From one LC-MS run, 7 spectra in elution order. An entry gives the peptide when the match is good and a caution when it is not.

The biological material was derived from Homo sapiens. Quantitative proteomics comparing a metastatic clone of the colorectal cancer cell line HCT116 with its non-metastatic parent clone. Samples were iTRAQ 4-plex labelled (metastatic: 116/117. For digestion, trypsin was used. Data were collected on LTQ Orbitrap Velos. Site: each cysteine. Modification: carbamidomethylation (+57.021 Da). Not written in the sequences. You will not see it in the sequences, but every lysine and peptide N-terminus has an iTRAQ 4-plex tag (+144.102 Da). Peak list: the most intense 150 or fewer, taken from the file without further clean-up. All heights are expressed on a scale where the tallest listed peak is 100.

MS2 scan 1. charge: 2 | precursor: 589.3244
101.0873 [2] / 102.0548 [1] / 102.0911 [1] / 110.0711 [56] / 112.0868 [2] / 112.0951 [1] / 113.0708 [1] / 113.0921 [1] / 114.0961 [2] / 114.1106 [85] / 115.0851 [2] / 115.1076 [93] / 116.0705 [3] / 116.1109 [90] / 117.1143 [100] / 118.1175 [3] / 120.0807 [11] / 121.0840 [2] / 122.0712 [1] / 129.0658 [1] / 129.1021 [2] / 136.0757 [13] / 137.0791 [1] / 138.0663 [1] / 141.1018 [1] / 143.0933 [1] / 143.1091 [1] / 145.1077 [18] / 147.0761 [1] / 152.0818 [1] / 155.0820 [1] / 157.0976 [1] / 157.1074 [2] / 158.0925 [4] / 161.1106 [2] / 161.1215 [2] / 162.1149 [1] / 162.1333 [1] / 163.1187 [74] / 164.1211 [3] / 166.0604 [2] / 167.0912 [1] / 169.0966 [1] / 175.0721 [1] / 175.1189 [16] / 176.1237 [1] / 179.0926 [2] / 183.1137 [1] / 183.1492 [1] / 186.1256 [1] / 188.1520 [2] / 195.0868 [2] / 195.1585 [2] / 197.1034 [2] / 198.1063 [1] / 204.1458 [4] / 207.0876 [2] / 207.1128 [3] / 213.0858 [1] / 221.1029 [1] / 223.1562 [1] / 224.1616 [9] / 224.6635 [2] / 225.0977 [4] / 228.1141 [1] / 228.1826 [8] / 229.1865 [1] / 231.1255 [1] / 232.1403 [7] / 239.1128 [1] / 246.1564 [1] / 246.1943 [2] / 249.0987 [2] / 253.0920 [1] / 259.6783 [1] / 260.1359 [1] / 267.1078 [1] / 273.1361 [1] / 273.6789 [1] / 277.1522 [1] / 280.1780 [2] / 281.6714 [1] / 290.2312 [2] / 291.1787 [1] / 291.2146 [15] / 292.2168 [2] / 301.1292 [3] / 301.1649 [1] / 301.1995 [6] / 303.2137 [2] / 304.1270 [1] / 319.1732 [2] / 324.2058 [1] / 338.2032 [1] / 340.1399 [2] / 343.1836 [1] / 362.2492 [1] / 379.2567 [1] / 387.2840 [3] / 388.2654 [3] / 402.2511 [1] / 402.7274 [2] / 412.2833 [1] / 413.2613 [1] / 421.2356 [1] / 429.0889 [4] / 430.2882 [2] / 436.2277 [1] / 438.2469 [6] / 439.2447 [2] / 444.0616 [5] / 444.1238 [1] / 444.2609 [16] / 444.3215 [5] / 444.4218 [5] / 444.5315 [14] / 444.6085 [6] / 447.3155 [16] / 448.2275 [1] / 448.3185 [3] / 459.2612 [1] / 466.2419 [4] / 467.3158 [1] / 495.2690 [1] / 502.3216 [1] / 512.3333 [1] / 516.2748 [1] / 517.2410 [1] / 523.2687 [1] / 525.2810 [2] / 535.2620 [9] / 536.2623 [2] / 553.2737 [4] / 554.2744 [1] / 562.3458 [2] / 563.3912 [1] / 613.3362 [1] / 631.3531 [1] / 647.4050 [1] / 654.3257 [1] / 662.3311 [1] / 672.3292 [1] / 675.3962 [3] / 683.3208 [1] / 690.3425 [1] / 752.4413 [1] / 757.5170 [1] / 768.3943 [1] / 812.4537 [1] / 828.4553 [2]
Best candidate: no confident match

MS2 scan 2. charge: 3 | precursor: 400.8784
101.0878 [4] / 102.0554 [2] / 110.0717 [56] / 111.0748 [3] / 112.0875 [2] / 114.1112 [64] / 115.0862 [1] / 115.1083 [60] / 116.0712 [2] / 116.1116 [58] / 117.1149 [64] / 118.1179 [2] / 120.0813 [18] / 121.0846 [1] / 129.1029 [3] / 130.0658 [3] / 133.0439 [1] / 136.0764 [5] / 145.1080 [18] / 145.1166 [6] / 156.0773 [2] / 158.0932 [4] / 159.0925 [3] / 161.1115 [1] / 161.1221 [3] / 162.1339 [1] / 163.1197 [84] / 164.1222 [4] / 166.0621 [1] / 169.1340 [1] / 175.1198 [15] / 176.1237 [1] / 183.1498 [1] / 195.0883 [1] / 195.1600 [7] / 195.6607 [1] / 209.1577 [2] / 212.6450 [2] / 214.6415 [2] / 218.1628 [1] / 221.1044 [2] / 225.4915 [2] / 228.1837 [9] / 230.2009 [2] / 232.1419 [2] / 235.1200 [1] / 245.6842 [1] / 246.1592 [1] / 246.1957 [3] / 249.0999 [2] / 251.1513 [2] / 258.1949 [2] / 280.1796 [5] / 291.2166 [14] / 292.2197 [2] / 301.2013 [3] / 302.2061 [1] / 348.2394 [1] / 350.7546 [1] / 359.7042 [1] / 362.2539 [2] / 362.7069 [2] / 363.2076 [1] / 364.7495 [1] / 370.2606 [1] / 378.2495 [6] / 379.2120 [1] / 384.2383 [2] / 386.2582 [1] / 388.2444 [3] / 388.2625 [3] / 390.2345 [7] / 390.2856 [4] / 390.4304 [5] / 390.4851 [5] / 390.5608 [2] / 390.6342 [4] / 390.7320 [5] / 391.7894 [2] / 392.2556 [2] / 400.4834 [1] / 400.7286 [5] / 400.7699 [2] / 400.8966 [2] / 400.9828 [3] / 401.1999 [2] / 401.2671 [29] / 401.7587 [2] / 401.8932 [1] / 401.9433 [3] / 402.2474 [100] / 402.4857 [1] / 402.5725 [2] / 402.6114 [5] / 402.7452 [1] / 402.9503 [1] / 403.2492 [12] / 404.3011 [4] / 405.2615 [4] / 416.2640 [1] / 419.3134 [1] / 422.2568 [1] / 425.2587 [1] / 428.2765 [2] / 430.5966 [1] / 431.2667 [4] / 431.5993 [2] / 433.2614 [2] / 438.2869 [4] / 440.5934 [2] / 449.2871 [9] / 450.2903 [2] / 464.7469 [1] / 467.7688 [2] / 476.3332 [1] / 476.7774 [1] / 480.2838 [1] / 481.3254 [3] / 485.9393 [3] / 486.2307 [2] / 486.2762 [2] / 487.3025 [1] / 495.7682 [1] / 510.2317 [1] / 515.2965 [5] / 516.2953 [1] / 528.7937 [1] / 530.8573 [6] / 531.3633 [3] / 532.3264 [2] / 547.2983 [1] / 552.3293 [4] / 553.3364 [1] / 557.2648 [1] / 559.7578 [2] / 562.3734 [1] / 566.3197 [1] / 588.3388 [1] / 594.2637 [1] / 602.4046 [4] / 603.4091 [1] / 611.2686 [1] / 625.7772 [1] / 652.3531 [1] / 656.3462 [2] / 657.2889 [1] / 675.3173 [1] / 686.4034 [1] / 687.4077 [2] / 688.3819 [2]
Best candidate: unassigned

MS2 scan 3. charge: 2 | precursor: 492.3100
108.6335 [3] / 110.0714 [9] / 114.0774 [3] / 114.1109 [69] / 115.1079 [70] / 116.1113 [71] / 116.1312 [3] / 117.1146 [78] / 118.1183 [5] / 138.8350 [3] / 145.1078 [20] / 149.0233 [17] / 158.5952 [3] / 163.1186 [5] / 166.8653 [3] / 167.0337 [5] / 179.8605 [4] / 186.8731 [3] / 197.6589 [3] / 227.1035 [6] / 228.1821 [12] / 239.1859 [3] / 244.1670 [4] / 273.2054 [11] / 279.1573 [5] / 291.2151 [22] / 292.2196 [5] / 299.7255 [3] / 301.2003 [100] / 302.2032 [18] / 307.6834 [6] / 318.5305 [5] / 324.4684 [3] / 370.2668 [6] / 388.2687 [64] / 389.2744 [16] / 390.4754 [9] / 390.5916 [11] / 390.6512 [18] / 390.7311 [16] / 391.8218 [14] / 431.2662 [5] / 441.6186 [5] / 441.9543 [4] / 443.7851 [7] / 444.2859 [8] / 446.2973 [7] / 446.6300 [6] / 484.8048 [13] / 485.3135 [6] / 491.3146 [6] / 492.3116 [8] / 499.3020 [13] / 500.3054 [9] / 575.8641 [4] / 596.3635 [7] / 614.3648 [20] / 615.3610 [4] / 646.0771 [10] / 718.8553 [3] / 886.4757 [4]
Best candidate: VPSAPPK
Estimated probability: 0.40
Could also be: n/a
Peak assignments: tag reporter 117.1146; tag reporter 116.1113; tag reporter 115.1079; tag reporter 114.1109; y2 388.2687; y1 291.2151; y2 isotope 389.2744; b4 499.3020; y1-H2O 273.2054; b4 isotope 500.3054; parent²⁺ 492.3116; tag reporter isotope 118.1183; y1 isotope 292.2196

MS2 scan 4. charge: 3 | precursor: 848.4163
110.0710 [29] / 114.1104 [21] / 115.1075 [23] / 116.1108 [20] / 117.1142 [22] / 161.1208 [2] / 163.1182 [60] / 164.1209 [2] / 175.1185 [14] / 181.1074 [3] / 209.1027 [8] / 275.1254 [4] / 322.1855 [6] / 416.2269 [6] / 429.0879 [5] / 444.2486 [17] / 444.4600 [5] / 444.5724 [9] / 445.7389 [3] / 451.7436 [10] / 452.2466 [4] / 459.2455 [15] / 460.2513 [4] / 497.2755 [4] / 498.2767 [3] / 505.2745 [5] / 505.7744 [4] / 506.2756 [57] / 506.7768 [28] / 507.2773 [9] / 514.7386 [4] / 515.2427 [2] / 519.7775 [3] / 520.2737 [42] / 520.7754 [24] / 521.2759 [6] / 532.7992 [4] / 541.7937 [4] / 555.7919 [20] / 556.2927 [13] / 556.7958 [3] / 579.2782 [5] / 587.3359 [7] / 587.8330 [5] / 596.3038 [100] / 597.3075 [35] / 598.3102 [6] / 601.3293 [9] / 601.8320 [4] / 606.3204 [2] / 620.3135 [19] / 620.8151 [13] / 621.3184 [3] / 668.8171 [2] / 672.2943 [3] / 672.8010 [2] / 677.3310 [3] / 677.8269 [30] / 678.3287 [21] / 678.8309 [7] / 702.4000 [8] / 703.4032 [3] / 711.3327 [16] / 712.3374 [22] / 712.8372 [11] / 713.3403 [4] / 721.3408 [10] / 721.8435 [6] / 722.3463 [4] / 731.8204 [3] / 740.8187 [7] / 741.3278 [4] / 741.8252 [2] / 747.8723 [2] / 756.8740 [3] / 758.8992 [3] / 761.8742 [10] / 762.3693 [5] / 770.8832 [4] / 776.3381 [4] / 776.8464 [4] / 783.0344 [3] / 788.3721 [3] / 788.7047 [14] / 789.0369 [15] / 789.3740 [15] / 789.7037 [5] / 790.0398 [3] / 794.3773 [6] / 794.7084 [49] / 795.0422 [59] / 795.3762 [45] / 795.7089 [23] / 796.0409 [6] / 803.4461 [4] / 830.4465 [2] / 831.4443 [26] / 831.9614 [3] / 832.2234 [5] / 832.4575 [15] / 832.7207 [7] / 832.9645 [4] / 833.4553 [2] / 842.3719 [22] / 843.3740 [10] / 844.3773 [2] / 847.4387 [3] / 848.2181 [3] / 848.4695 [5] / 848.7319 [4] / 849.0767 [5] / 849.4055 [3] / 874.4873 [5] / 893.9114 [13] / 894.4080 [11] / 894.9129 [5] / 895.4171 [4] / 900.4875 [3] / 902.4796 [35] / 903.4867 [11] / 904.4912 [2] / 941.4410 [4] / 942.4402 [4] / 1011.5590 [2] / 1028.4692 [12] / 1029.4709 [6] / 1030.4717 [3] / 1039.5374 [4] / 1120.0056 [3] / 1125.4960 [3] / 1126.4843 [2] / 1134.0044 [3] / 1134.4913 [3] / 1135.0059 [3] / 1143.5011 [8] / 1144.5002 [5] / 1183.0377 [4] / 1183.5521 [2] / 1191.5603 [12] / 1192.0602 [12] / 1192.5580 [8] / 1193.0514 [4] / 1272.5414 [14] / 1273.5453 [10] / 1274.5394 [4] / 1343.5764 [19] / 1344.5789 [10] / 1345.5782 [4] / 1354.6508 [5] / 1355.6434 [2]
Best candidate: unidentified

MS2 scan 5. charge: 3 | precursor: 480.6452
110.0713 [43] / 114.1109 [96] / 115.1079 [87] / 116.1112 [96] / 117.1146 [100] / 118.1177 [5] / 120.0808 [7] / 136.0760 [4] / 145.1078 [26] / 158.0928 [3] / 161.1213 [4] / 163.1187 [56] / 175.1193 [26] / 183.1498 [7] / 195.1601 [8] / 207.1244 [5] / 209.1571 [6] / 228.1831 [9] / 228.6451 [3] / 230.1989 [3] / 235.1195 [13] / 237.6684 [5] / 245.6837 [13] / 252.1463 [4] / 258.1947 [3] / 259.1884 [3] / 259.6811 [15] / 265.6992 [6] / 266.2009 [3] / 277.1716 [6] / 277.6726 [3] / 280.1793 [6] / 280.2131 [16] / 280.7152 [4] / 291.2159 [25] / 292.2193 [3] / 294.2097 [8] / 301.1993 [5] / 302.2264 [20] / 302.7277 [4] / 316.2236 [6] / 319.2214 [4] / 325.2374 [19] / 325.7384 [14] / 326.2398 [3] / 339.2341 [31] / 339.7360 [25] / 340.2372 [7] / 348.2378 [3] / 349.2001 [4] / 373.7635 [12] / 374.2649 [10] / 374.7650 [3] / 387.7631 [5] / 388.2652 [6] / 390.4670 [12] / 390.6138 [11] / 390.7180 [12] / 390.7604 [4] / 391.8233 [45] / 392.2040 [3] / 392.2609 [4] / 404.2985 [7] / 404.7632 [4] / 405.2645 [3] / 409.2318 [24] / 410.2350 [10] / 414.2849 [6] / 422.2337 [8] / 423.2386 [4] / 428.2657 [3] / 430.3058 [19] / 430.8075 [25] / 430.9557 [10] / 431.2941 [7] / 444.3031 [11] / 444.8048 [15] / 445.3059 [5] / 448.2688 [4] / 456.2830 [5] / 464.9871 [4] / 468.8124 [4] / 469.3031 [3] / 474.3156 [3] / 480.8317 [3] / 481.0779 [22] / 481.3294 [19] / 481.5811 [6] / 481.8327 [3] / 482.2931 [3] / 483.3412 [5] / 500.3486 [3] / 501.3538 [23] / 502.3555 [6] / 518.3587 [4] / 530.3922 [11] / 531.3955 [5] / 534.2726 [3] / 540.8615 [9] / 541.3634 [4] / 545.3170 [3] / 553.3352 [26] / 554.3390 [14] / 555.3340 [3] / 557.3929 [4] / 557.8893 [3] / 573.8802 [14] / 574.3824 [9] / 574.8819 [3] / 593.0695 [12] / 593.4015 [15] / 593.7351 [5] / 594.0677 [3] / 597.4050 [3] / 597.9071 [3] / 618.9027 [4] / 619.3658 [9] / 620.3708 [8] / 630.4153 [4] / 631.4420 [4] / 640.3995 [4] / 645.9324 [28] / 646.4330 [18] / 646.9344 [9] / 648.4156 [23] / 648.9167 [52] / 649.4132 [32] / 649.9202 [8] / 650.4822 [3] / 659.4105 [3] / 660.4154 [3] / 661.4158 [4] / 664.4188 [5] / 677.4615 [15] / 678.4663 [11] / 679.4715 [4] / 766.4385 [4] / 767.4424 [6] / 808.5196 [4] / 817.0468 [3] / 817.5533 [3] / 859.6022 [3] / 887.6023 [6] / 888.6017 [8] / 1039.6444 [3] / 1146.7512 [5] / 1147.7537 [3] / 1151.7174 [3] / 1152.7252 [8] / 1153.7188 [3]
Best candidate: no peptide assigned

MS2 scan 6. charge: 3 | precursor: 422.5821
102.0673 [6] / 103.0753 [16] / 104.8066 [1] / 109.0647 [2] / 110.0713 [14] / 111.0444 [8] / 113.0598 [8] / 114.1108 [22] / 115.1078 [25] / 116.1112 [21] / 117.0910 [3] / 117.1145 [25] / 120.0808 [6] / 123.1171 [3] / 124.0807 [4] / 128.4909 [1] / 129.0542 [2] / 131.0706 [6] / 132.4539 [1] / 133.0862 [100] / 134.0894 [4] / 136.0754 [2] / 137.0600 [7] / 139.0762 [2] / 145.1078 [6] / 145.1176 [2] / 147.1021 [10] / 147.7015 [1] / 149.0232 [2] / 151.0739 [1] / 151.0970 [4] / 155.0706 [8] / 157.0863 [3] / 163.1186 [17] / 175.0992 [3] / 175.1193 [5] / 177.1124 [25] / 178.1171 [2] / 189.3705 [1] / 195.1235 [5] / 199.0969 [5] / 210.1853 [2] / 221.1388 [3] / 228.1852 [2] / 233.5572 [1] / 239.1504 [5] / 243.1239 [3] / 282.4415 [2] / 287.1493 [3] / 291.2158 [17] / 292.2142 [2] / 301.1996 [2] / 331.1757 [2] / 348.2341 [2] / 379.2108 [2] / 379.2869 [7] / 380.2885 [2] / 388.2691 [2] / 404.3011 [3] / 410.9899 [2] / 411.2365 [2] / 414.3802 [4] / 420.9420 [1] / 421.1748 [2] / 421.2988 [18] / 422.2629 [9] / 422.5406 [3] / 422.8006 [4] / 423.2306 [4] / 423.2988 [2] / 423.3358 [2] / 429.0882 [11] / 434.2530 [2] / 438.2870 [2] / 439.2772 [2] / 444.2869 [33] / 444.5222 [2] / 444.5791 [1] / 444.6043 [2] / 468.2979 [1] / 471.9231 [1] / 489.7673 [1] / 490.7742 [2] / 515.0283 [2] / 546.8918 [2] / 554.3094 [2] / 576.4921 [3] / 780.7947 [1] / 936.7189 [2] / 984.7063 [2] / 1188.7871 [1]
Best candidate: no reliable match

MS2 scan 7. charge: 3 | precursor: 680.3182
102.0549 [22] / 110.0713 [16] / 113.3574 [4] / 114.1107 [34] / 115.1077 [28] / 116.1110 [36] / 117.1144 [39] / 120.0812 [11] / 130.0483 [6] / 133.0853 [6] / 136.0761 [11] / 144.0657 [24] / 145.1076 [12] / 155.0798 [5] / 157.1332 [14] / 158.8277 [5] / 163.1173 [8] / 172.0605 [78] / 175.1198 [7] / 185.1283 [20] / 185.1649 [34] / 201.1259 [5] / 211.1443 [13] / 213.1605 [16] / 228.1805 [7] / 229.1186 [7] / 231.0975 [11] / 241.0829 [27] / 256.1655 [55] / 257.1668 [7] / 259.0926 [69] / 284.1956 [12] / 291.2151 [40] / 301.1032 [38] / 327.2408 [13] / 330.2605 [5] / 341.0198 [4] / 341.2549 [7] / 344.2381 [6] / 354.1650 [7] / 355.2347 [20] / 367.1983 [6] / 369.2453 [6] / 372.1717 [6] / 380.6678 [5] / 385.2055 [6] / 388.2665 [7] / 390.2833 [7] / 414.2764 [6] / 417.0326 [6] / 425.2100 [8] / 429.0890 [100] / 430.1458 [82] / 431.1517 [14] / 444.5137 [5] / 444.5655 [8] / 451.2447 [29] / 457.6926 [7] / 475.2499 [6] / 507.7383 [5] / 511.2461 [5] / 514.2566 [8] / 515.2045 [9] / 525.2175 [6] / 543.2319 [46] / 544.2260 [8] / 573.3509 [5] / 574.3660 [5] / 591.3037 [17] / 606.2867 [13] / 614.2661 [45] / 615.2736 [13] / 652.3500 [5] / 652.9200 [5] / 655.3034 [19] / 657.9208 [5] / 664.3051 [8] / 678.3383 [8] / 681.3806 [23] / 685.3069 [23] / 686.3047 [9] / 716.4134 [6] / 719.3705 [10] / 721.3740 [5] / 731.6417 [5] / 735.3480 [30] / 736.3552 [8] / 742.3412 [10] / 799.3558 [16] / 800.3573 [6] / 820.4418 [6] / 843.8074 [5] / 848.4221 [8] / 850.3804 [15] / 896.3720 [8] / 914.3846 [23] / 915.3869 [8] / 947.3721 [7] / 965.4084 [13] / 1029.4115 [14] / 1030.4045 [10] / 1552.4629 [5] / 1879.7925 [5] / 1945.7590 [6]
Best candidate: unidentified